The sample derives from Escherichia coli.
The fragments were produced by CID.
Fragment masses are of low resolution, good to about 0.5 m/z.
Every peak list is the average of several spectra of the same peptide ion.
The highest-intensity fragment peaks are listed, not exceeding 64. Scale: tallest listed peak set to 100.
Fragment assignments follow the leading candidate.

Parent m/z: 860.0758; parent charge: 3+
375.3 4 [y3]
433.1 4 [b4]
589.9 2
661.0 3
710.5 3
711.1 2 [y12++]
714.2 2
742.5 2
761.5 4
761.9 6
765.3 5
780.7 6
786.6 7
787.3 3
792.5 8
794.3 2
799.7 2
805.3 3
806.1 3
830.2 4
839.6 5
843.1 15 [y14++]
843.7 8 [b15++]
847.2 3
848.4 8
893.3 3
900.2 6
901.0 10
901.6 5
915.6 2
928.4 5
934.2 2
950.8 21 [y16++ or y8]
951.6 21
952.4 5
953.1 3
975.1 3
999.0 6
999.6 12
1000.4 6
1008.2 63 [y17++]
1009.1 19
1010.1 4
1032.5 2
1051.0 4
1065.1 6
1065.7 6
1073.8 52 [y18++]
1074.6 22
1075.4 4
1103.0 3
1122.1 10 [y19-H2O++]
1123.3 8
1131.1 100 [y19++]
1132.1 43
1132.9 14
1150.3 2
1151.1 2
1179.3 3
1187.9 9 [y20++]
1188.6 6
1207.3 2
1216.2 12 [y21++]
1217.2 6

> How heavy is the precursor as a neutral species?
With 1.00728 as the proton mass, (m/z − 1.00728) × 3 = 2577.206 Da.

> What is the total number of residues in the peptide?
Its length is 22 residues.

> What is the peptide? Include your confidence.
- FGIDMNTDYTLEEVGKQFDVTR 99%

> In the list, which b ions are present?
b4 and b15.

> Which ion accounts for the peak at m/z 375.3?
Identity of m/z 375.3: y3 - the last 3 residues (VTR), charge 1+.